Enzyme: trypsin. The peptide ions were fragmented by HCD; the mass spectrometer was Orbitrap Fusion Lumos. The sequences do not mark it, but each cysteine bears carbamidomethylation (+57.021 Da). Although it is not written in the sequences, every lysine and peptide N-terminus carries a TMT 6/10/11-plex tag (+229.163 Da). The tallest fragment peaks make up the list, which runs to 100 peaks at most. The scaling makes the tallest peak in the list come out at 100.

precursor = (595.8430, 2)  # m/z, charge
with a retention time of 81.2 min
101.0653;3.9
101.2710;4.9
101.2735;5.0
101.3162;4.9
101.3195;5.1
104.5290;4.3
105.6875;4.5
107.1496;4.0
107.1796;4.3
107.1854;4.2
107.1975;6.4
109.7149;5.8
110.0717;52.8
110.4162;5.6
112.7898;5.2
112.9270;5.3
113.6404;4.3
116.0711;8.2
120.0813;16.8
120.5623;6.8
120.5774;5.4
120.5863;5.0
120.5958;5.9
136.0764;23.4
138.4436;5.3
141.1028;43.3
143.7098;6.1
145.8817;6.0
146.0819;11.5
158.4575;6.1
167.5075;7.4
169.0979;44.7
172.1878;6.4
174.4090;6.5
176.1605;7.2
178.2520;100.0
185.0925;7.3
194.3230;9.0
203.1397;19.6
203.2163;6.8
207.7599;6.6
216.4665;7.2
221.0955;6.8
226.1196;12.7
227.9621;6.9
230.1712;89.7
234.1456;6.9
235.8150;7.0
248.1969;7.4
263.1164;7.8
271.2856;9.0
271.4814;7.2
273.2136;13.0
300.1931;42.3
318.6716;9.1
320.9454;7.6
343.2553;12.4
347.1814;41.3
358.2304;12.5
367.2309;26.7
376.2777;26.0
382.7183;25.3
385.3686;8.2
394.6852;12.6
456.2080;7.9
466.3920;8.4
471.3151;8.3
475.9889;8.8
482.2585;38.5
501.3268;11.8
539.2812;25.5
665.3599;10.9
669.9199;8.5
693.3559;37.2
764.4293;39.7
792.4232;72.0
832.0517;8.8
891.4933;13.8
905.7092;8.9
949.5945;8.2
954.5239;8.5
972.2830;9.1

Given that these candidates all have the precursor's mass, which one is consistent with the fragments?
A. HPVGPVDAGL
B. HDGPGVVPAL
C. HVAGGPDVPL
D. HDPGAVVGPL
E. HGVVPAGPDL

Choice B (HDGPGVVPAL). Looking at matched b and y ions, we get 1 for A, 9 for B, 1 for C, 2 for D and 1 for E.

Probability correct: 99%
Annotation: 230.17 (whole tag) | 792.42 (b_6) | 110.07 (imm. H) | 300.19 (y_3) | 347.18 (b_5^2+) | 764.43 (a_6) | 482.26 (b_2) | 693.36 (b_5) | 367.23 (b_1) | 539.28 (b_3) | 203.14 (y_2) | 891.49 (b_7) | 665.36 (a_5)